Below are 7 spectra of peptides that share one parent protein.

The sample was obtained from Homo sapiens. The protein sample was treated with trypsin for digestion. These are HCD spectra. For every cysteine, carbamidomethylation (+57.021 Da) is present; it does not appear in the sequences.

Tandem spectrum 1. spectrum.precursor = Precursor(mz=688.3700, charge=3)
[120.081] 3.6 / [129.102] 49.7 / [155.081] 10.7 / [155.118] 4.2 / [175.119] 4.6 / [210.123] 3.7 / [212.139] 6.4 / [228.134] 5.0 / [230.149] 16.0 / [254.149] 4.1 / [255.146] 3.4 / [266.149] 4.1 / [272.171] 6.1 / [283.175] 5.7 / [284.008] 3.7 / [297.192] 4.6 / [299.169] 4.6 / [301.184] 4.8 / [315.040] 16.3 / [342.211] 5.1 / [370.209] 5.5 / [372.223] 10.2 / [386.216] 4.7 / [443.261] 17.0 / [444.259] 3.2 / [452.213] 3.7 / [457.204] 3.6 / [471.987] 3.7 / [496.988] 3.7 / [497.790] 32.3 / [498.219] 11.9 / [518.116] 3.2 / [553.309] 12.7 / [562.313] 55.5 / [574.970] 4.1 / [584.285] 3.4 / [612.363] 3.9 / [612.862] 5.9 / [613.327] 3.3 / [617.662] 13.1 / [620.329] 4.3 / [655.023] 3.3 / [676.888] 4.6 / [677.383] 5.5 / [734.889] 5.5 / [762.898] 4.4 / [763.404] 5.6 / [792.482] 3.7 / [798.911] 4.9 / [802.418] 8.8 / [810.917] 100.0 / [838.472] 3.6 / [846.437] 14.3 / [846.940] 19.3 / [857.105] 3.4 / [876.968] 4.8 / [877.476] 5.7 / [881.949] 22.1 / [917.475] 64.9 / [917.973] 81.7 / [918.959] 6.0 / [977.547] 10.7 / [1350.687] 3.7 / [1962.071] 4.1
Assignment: TKAAAPGVEDEPLLRENPR - 90%
Peak assignments: 155.081 (int(PG)); 175.119 (y_1); 212.139 (b_2-H2O); 230.149 (b_2); 254.149 (int(PGV)); 255.146 (y_2-NH3); 272.171 (y_2); 283.175 (b_3-H2O); 299.169 (b_7++); 301.184 (b_3); 342.211 (int(KAAA)); 372.223 (b_4); 386.216 (y_3); 443.261 (b_5); 497.790 (y_8++); 498.219 (int(PGVED)); 553.309 (y_9-H2O++); 562.313 (y_9++); 810.917 (y_14++); 846.437 (y_15++); 846.940 (y_15++ M+1); 881.949 (y_16++); 917.475 (y_17++); 917.973 (y_17++ M+1); 977.547 (y_8-NH3)

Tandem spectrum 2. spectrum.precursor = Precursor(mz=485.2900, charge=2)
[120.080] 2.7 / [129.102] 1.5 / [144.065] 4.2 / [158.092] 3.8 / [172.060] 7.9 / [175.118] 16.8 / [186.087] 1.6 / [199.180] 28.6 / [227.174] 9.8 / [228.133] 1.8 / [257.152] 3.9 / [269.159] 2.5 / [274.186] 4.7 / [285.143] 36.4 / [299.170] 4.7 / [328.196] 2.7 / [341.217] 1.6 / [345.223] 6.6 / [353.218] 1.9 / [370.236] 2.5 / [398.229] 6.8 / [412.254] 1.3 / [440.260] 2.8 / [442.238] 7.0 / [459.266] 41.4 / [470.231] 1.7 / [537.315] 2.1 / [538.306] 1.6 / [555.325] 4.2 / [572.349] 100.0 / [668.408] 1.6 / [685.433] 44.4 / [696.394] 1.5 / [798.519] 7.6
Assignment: [+42.0106]-EIIINAVR - 99%
Peak assignments: 144.065 (a_1); 158.092 (y_1-NH3); 172.060 (b_1); 175.118 (y_1); 186.087 (int(NA)); 199.180 (int(II-CO)); 227.174 (int(II)); 228.133 (int(IN)); 257.152 (a_2); 274.186 (y_2); 285.143 (b_2); 299.170 (int(INA)); 328.196 (y_3-NH3); 341.217 (int(IIN)); 345.223 (y_3); 370.236 (a_3); 398.229 (b_3); 412.254 (int(IINA)); 442.238 (y_4-NH3); 459.266 (y_4); 555.325 (y_5-NH3); 572.349 (y_5); 668.408 (y_6-NH3); 685.433 (y_6); 696.394 (b_6); 798.519 (y_7)

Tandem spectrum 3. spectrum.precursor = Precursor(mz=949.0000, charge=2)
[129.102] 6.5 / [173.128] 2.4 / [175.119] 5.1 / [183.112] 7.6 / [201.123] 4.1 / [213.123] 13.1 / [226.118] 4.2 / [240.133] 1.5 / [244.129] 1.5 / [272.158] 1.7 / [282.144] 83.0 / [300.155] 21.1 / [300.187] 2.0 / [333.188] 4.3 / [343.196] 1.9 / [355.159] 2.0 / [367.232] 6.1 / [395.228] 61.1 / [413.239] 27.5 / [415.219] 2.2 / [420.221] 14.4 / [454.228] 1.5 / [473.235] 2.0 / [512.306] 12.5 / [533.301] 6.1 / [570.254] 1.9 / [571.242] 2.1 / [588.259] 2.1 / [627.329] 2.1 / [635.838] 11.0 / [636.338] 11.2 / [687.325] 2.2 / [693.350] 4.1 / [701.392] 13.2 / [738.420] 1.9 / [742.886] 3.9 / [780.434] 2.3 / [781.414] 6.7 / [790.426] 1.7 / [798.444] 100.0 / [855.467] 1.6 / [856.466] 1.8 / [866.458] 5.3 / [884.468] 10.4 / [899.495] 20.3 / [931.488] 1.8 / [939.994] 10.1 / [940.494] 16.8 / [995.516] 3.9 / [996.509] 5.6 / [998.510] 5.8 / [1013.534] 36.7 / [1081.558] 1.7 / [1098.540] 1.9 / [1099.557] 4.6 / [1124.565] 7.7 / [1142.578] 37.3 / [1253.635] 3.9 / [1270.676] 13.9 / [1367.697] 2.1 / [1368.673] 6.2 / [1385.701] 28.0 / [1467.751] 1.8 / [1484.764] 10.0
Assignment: [+42.0106]-GLSLVDKENTPPALSGTR - 99%
Peak assignments: 173.128 (int(LS-CO)); 175.119 (y_1); 183.112 (int(LS-H2O)); 201.123 (int(LS)); 213.123 (b_2); 244.129 (int(DK)); 272.158 (a_3); 282.144 (b_3-H2O); 300.155 (b_3); 333.188 (y_3); 343.196 (int(VDK)); 395.228 (b_4-H2O); 413.239 (b_4); 415.219 (int(SLVD)); 420.221 (y_4); 473.235 (int(KENT)); 512.306 (b_5); 533.301 (y_5); 627.329 (b_6); 635.838 (y_12++); 636.338 (y_12++ M+1); 693.350 (y_13++); 701.392 (y_7); 742.886 (y_14++); 780.434 (y_8-H2O); 781.414 (y_8-NH3); 790.426 (y_15-H2O++); 798.444 (y_8); 866.458 (b_8-H2O); 884.468 (b_8); 899.495 (y_9); 939.994 (parent-H2O++); 940.494 (parent-NH3++); 995.516 (y_10-H2O); 996.509 (y_10-NH3); 998.510 (b_9); 1013.534 (y_10); 1081.558 (b_10-H2O); 1099.557 (b_10); 1124.565 (y_11-H2O); 1142.578 (y_11); 1253.635 (y_12-NH3); 1270.676 (y_12); 1367.697 (y_13-H2O); 1368.673 (y_13-NH3); 1385.701 (y_13); 1467.751 (y_14-NH3); 1484.764 (y_14)

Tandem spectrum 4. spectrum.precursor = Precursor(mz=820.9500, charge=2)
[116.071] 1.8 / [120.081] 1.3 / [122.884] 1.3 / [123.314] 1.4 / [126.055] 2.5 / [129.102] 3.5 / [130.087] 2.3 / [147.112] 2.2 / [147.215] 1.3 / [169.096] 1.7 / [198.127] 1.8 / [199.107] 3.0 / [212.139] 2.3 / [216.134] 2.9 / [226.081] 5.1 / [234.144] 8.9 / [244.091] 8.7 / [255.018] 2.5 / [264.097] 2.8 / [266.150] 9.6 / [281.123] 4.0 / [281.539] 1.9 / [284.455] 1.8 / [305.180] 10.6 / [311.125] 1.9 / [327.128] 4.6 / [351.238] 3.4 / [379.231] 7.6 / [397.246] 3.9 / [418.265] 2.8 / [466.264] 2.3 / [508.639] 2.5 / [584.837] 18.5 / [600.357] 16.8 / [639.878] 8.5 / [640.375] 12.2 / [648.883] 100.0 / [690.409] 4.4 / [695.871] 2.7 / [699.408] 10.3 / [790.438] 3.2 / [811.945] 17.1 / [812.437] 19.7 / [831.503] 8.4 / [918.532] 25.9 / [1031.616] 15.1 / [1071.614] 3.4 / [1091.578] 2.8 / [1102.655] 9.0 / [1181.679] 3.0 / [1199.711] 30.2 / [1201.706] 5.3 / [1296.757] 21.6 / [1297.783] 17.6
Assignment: ENTPPALSGTRVLASK - 99%
Peak assignments: 129.102 (y_1-H2O); 130.087 (y_1-NH3); 147.112 (y_1); 169.096 (int(PA)); 199.107 (int(TP)); 216.134 (y_2-H2O); 226.081 (b_2-H2O); 234.144 (y_2); 244.091 (b_2); 266.150 (int(PPA)); 305.180 (y_3); 327.128 (b_3-H2O); 379.231 (int(PPAL)); 418.265 (y_4); 466.264 (int(PPALS)); 600.357 (y_12++); 639.878 (y_13-H2O++); 640.375 (y_13-NH3++); 648.883 (y_13++); 695.871 (b_14-NH3++); 699.408 (y_14++); 811.945 (parent-H2O++); 812.437 (parent-NH3++); 831.503 (y_8); 918.532 (y_9); 1031.616 (y_10); 1102.655 (y_11); 1199.711 (y_12); 1296.757 (y_13)

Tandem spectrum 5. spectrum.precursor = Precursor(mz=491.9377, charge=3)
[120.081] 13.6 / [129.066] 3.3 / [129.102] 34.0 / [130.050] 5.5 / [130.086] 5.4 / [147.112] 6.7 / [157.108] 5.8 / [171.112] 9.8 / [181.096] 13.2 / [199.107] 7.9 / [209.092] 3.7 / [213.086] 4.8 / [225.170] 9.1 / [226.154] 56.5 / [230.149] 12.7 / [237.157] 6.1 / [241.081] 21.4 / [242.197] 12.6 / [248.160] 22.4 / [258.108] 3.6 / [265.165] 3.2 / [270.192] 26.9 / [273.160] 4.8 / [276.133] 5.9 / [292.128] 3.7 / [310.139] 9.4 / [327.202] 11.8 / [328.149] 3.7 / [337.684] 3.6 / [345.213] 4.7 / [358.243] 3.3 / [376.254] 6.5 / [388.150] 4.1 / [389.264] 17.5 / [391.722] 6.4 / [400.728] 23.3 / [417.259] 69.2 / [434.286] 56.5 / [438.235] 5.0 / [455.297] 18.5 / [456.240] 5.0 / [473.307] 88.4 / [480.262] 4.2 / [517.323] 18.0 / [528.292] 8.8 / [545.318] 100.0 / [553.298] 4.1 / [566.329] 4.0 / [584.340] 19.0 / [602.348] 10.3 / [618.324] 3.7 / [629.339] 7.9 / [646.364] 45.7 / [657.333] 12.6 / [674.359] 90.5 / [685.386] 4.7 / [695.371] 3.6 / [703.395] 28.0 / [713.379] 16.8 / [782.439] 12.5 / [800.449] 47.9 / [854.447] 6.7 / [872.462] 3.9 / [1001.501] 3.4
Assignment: RIFQEPTEPKTK - 99%
Peak assignments: 120.081 (Imm-F); 129.102 (y_1-H2O); 130.086 (y_1-NH3); 147.112 (y_1); 171.112 (int(PT-CO)); 181.096 (int(PT-H2O)); 199.107 (int(PT)); 226.154 (int(PK)); 230.149 (y_2-H2O); 237.157 (y_4++); 242.197 (a_2); 248.160 (y_2); 258.108 (int(QE)); 270.192 (b_2); 273.160 (b_4++); 276.133 (int(FQ)); 310.139 (int(EPT-H2O)); 327.202 (int(PKT)); 328.149 (int(EPT)); 337.684 (b_5++); 358.243 (y_3-H2O); 376.254 (y_3); 389.264 (a_3); 391.722 (y_7-H2O++); 400.728 (y_7++); 417.259 (b_3); 455.297 (y_4-H2O); 456.240 (y_8-H2O++); 473.307 (y_4); 517.323 (a_4); 528.292 (b_4-NH3); 545.318 (b_4); 553.298 (int(PTEPK)); 584.340 (y_5-H2O); 602.348 (y_5); 646.364 (a_5); 657.333 (b_5-NH3); 674.359 (b_5); 685.386 (y_6-H2O); 703.395 (y_6); 782.439 (y_7-H2O); 800.449 (y_7); 854.447 (b_7-H2O); 872.462 (b_7); 1001.501 (b_8)

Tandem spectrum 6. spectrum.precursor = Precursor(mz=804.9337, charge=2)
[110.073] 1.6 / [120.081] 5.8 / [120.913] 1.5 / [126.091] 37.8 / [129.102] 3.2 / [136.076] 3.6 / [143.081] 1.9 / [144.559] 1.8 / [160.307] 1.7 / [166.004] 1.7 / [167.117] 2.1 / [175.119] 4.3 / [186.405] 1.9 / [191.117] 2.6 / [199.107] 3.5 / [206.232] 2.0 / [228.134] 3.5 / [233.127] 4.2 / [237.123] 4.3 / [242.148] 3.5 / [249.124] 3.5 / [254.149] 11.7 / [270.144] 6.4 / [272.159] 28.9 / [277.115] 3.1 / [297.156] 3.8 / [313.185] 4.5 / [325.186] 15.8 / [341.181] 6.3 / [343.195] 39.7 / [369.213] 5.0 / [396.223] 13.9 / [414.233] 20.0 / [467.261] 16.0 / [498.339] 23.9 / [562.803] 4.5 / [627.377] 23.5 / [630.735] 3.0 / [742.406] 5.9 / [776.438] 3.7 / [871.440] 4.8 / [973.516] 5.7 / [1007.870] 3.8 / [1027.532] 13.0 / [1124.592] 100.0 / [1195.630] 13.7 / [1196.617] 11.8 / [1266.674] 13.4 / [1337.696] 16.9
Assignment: [+42.0106]-TKAAAPGVEDEPLLR - 98%
Peak assignments: 143.081 (int(AA)); 175.119 (y_1); 254.149 (b_2-H2O); 272.159 (b_2); 297.156 (int(AAPG)); 325.186 (b_3-H2O); 343.195 (b_3); 396.223 (b_4-H2O); 414.233 (b_4); 467.261 (b_5-H2O); 498.339 (y_4); 562.803 (y_10++); 627.377 (y_5); 742.406 (y_6); 871.440 (y_7); 1027.532 (y_9); 1124.592 (y_10); 1195.630 (y_11); 1266.674 (y_12); 1337.696 (y_13)

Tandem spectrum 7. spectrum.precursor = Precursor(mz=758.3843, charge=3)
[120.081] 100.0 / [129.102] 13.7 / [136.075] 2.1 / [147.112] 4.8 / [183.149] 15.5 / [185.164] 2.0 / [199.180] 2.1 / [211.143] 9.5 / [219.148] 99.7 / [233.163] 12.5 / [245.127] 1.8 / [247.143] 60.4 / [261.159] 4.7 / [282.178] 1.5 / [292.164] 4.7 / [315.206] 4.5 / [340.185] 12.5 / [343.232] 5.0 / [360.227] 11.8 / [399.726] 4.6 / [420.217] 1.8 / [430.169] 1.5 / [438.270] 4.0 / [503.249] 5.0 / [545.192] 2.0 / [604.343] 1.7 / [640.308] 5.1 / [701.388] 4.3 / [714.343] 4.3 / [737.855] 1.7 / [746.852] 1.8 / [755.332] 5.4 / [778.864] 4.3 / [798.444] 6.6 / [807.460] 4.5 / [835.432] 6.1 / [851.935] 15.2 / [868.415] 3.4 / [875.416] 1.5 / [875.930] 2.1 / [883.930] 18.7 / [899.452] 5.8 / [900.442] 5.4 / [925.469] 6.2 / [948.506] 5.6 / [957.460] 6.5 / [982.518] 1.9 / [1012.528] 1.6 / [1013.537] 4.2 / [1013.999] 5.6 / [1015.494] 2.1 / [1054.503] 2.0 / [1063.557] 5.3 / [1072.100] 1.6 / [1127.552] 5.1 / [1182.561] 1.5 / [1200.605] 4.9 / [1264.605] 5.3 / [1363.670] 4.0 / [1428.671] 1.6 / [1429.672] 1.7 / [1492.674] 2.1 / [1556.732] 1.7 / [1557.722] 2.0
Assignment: FVIFPIEYHDIWQM[+15.9949]YKK - 99%
Peak assignments: 120.081 (Imm-F); 129.102 (y_1-H2O); 136.075 (Imm-Y); 147.112 (y_1); 183.149 (int(PI-CO)); 211.143 (int(PI)); 219.148 (a_2); 233.163 (int(IF-CO)); 245.127 (int(FP)); 247.143 (b_2); 261.159 (int(IF)); 292.164 (int(YK)); 340.185 (int(PIE)); 360.227 (b_3); 430.169 (int(EYH)); 438.270 (y_3); 503.249 (int(PIEY)); 604.343 (b_5); 640.308 (int(PIEYH)); 714.343 (y_10++); 755.332 (int(PIEYHD)); 778.864 (y_11++); 851.935 (y_13-CH4SO++); 875.416 (y_13-NH3++); 883.930 (y_13++); 899.452 (y_6); 925.469 (y_14-CH4SO++); 957.460 (y_14++); 1012.528 (y_7); 1013.999 (y_15++); 1063.557 (y_16++); 1127.552 (y_8); 1200.605 (y_9-CH4SO); 1264.605 (y_9); 1363.670 (y_10-CH4SO); 1556.732 (y_11); 1557.722 (y_11 M+1)

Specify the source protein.
Ribonucleoside-diphosphate reductase subunit M2 (RRM2, P31350).

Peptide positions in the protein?
GLSLVDKENTPPALSGTR (24-41), ENTPPALSGTRVLASK (31-46), RIFQEPTEPKTK (50-61), TKAAAPGVEDEPLLR (60-74), TKAAAPGVEDEPLLRENPR (60-78), FVIFPIEYHDIWQMYKK (80-96), EIIINAVR (291-298).

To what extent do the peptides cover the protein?
Covered residues: 77/389 (20%).